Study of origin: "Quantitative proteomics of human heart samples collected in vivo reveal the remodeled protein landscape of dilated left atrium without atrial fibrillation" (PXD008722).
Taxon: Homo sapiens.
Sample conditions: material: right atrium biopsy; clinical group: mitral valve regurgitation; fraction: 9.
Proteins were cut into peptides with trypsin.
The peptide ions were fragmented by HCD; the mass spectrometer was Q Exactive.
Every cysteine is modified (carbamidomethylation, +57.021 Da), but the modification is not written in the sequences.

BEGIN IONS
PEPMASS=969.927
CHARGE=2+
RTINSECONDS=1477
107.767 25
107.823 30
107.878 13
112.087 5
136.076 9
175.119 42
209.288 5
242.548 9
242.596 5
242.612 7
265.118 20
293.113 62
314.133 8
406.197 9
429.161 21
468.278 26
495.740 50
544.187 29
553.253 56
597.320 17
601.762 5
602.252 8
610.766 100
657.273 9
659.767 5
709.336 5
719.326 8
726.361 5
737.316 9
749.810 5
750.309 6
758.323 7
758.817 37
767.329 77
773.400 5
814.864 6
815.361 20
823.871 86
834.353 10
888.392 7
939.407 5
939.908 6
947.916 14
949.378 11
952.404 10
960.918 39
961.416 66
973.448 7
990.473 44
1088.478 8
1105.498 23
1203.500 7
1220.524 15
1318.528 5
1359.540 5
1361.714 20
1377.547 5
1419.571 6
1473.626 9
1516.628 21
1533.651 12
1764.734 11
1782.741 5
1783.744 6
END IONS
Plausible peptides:
  YELPTDDDTYEEHRR (0.99)
Elemental formula: C82H119N23O32
Theoretical neutral mass: 1937.8391 Da
Intensity explained: 83%
Cleavages seen: 10 of 14
Protein: E3 ubiquitin-protein ligase RNF181 (RNF181, Q9P0P0)
Location: 118-132
Neutral mass: 1937.839 Da
What each peak is:
y1+: 175.119
y3+: 468.278
y4+: 597.320
y5+: 726.361
y7+: 990.473
y7++: 495.740
y8+: 1105.498
y8++: 553.253
y9+: 1220.524
y9++: 610.766
y12+: 1533.651
y12++: 767.329
y13++: 823.871
y14++: 888.392
b2+: 293.113
b3+: 406.197
b6+: 719.326
b7+: 834.353
b8+: 949.378
b14+: 1764.734
y5-NH3+: 709.336
y7-NH3+: 973.448
y8-NH3+: 1088.478
y9-NH3+: 1203.500
y9-H2O++: 601.762
y9-NH3++: 602.252
y10-NH3+: 1318.528
y10-NH3++: 659.767
y11-NH3+: 1419.571
y12-NH3+: 1516.628
y12-H2O++: 758.323
y12-NH3++: 758.817
y13-H2O++: 814.864
y13-NH3++: 815.361
a2+: 265.118
parent-H2O++: 960.918
parent-NH3++: 961.416
internal PTD: 314.133
internal PTDD: 429.161
internal PTDDD: 544.187
imm(R-NH3): 112.087
imm(Y): 136.076